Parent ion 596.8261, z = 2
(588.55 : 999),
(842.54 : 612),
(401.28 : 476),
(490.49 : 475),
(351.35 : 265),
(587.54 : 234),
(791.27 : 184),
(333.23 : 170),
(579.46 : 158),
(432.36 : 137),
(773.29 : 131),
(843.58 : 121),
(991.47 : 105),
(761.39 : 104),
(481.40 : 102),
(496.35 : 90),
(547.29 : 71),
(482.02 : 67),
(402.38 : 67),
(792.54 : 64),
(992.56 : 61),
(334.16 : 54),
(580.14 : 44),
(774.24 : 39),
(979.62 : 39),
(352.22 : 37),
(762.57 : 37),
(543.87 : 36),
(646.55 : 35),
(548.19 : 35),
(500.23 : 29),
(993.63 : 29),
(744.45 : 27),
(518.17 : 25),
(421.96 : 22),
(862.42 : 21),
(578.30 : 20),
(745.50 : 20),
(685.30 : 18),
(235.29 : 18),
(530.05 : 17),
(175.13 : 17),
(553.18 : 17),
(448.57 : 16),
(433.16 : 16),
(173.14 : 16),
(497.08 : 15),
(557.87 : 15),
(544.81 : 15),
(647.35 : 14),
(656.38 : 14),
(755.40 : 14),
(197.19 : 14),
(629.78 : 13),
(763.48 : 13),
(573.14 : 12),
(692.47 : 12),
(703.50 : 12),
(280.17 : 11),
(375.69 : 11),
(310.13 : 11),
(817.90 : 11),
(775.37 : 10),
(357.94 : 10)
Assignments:
mz,ion
432.36,y4
842.54,y8
421.96,y8(2+)
979.62,y9 +H
490.49,y9(2+)
351.35,b3 +VNH
761.39,b7
481.40,y9-H2O(2+)
333.23,b3-H2O
744.45,b7-NH3
587.54,precursor-H2O(2+)
352.22,b3 isotope
762.57,b7 isotope
843.58,y8 isotope
Rank 1: VNHPVVDGVTR, probability 0.99
PTMs: none | Chemical formula: C51H85N17O16 | Theoretical neutral mass: 1191.6360 Da | Error: +1.4 ppm | Share of listed intensity explained: 43% | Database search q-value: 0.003 | Observed mass: 1191.638 Da

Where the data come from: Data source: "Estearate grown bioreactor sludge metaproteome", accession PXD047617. Recorded for this sample: organism: bioreactor sludge metagenome; material: anaerobic bioreactor sludge; extract: SDS-PAGE gel fraction, trypsin digest; method: nanoLC-MS/MS, LTQ-Orbitrap. Proteins were subjected to digestion with trypsin. Fragmentation | CID. Fragments were measured at unit resolution, so match them within 0.5 m/z.